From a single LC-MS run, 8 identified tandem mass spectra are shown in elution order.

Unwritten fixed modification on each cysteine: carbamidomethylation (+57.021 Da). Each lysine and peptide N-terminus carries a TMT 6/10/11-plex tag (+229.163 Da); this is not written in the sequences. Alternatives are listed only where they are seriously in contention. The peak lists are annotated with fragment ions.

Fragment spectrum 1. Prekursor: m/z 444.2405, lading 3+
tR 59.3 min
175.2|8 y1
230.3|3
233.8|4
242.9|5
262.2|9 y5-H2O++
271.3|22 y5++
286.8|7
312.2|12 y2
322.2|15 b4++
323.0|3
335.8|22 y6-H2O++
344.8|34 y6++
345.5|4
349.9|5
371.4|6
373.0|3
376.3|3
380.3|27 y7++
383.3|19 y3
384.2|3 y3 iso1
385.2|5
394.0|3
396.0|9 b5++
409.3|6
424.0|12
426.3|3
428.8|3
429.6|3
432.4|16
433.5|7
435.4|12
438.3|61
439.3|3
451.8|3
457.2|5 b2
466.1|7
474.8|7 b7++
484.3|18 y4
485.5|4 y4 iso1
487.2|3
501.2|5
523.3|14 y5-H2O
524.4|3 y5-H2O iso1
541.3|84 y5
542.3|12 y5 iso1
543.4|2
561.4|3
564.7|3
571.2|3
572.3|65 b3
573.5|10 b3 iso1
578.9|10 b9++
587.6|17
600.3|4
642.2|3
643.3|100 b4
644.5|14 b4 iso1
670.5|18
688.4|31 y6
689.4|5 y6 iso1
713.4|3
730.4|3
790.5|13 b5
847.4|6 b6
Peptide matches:
1. INDAFGTAHR (very high, 99%)
Protein match: Phosphoglycerate kinase (PGK, A0SNX2)
Residues: 142-151
Species: Paratrimastix pyriformis

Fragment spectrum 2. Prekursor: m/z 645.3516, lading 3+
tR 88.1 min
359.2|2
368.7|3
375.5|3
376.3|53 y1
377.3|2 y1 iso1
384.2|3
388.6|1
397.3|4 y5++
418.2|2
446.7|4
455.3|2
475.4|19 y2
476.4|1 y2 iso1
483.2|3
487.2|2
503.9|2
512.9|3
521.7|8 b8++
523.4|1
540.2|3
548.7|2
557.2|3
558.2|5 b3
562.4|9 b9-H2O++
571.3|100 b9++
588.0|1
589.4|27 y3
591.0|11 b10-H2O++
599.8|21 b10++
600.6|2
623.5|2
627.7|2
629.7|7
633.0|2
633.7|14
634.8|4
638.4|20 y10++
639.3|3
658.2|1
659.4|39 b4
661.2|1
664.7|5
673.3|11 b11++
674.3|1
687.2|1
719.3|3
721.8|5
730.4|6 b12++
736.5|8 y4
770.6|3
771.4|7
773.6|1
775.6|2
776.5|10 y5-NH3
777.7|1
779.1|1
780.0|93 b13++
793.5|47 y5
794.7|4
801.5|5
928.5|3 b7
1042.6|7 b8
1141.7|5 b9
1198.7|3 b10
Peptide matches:
1. EQATPGDNVGFNVK (very high, 99%)

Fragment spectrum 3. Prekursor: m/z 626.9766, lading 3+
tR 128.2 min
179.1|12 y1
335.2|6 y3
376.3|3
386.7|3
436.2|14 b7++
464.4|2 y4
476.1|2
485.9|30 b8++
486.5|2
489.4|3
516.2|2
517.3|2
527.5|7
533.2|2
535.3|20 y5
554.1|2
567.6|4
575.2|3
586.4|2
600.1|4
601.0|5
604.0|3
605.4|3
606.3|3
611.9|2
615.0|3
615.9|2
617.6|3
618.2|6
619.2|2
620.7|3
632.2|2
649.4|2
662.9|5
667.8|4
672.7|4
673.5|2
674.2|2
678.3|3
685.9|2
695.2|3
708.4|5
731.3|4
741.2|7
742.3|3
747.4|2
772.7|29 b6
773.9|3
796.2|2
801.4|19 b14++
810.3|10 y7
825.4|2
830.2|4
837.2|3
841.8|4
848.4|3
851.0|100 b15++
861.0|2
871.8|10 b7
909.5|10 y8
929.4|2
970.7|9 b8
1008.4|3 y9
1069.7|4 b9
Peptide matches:
1. VTDGAVVVVDCAEGVC (very high, 99%)
Protein match: Elongation factor 2 (PAPYR_8680, A0ABQ8UCI6)
Residues: 182-197
Species: Paratrimastix pyriformis

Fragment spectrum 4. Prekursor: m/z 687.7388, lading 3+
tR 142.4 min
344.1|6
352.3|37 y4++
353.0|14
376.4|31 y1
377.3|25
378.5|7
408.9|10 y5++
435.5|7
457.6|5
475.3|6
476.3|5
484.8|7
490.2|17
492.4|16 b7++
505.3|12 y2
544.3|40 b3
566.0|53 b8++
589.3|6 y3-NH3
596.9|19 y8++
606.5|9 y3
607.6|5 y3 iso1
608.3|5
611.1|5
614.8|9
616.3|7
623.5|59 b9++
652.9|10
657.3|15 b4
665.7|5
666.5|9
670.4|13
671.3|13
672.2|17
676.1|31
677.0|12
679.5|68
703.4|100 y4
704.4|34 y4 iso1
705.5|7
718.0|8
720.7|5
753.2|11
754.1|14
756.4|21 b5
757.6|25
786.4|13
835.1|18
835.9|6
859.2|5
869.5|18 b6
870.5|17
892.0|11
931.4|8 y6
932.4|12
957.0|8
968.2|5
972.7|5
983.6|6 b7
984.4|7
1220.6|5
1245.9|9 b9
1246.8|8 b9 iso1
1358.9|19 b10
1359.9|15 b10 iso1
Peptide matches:
1. QVSLVINFDLPTEK (very high, 99%)
Protein match: RNA helicase (PAPYR_2619, A0ABQ8UPS0)
Residues: 342-355
Species: Paratrimastix pyriformis

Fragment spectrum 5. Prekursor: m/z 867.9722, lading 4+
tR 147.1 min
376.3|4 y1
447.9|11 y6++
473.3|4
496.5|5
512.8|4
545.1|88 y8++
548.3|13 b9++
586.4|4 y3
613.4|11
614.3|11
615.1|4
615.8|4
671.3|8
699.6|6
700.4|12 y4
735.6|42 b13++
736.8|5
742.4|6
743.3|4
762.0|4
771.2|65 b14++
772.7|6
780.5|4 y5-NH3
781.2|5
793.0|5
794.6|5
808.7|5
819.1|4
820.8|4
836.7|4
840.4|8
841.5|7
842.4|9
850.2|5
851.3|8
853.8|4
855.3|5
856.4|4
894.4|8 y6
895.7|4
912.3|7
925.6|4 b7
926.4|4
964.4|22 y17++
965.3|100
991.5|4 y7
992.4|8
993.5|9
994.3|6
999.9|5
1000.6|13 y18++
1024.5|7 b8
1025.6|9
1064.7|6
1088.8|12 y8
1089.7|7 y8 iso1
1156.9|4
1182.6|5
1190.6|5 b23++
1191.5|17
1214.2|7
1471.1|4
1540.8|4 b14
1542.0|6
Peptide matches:
1. VVEEAPAVAMDGAAPMPLGSSGLPPPPNPIK picked at isotope +1 (high, 90%)
Protein match: MIP plasma membrane transporter (PAPYR_2035, A0ABQ8UVS4)
Residues: 187-217
Species: Paratrimastix pyriformis

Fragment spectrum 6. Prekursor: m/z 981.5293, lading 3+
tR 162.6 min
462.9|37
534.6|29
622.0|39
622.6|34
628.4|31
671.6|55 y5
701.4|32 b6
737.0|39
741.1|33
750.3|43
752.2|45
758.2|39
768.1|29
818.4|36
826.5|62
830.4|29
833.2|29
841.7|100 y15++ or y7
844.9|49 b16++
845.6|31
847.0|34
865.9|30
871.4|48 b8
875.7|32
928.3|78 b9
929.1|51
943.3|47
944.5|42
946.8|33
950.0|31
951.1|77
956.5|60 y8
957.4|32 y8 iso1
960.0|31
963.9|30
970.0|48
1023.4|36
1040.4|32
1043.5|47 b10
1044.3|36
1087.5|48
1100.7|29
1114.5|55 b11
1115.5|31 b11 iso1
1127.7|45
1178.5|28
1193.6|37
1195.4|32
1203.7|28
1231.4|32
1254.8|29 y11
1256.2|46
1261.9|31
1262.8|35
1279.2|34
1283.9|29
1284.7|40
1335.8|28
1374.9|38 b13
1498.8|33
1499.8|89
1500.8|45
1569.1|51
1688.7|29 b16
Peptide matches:
1. GAASGQGLGN[+0.9840]AFLSNIQAVDGIFHLVR (very high, 98%)
Protein match: Obg-like ATPase 1 (PAPYR_10130, A0ABQ8U9G6)
Residues: 117-143
Species: Paratrimastix pyriformis

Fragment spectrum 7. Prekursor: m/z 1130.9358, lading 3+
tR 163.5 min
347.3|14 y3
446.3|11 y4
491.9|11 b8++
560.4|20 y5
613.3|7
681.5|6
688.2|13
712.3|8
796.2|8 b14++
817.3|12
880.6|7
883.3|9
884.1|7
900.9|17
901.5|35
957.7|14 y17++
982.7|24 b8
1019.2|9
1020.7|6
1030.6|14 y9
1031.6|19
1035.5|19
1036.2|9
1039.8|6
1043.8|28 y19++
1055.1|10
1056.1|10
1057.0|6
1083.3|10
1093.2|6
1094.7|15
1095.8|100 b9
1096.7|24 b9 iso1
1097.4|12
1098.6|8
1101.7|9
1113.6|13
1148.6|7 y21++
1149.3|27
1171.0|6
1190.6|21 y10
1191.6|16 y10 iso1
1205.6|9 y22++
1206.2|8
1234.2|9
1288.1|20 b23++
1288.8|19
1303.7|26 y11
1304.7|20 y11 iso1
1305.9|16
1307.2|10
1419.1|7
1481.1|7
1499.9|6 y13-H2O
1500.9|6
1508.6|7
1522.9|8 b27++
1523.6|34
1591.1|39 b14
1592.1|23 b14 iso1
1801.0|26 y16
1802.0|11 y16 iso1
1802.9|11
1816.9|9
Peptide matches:
1. AQLAVGNVLPIGN[+0.9840]LPEGTIICNVEQNVGDR (high, 90%)
Protein match: 60S ribosomal protein L8-3 (PAPYR_2809, A0ABQ8UP62)
Residues: 587-616
Species: Paratrimastix pyriformis

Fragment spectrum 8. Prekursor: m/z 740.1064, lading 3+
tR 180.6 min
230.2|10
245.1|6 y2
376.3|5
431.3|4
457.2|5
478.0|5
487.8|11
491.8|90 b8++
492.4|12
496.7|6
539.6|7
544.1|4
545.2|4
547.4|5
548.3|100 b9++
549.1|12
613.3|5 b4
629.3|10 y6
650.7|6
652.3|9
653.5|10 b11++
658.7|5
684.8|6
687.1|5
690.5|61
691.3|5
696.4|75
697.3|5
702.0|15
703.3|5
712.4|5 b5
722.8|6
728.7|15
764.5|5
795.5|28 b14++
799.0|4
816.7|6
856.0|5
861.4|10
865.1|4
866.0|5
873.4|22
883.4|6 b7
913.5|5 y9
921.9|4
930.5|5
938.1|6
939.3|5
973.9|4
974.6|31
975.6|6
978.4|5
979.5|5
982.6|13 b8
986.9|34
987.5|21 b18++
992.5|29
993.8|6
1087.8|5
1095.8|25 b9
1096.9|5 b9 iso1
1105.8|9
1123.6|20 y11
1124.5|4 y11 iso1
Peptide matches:
1. AQLAVGNVLPIGNLPEGTII (high, 90%)
Protein match: 60S ribosomal protein L8-3 (PAPYR_2809, A0ABQ8UP62)
Residues: 587-606
Species: Paratrimastix pyriformis

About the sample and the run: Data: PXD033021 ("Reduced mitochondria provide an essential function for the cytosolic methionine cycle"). The sample originates from Paratrimastix pyriformis. The study maps the subcellular proteome of the free-living anaerobic flagellate Paratrimastix pyriformis, which has reduced mitochondria, using LOPIT. Differential centrifugation fractions were TMT-labelled, pooled into one multiplex and split into high-pH reversed-phase fractions, to assign proteins to organelles including those of one-carbon folate metabolism. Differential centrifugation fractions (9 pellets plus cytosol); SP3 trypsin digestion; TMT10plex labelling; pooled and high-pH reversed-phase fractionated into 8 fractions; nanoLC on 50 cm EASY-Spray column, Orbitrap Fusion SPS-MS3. Sample conditions: material: cells; tmt channels: differential centrifugation subcellular fractions (LOPIT). The proteins had been digested by trypsin. Instrument used: Orbitrap Fusion. Fragmentation used: CID. Fragment masses are of low resolution, good to about 0.5 m/z.